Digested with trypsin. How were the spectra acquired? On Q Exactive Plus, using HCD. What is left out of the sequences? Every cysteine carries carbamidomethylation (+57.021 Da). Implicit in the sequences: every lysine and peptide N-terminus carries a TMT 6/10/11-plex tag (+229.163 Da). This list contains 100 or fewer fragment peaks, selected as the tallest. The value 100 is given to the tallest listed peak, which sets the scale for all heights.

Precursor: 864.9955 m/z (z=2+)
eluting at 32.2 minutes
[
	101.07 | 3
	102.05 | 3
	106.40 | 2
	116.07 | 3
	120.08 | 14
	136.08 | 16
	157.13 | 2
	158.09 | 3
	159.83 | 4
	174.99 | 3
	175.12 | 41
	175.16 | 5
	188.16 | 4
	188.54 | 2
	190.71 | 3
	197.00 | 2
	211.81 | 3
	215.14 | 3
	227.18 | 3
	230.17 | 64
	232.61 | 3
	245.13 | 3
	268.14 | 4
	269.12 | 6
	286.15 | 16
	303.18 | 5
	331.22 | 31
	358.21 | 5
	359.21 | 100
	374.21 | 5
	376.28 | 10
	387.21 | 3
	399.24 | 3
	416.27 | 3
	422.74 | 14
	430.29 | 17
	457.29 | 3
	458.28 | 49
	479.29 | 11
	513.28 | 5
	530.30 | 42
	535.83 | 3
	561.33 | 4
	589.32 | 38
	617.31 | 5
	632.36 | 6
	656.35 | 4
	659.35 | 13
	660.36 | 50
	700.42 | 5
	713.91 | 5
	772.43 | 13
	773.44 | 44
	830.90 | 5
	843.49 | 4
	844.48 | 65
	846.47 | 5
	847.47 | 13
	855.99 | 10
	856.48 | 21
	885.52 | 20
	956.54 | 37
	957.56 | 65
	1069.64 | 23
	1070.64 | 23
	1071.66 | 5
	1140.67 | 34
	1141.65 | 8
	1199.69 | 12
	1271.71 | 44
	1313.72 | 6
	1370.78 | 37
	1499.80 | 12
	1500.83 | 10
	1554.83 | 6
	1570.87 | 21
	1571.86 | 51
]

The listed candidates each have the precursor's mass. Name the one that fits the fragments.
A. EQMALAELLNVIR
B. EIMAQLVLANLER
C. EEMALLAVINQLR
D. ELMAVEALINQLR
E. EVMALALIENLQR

(E)
The matched b and y ions number 3 for A, 4 for B, 7 for C, 9 for D and 22 for E.

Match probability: 0.99
Interpreted peaks: 101.07 [immonium Q], 102.05 [immonium E], 158.09 [y1-17], 175.12 [y1], 227.18 [int(LI)], 230.17 [cleaved tag], 286.15 [y2-17], 303.18 [y2], 331.22 [a1], 359.21 [b1], 399.24 [y3-17], 416.27 [y3], 430.29 [a2], 458.28 [b2], 513.28 [y4-17], 530.30 [y4], 561.33 [a3], 589.32 [b3], 632.36 [a4], 659.35 [y5], 660.36 [b4], 772.43 [y6], 773.44 [b5], 844.48 [b6], 855.99 [p-18^2+], 856.48 [p-17^2+], 885.52 [y7], 956.54 [y8], 957.56 [b7], 1069.64 [y9], 1070.64 [b8], 1140.67 [y10], 1199.69 [b9], 1271.71 [y11], 1313.72 [b10], 1370.78 [y12]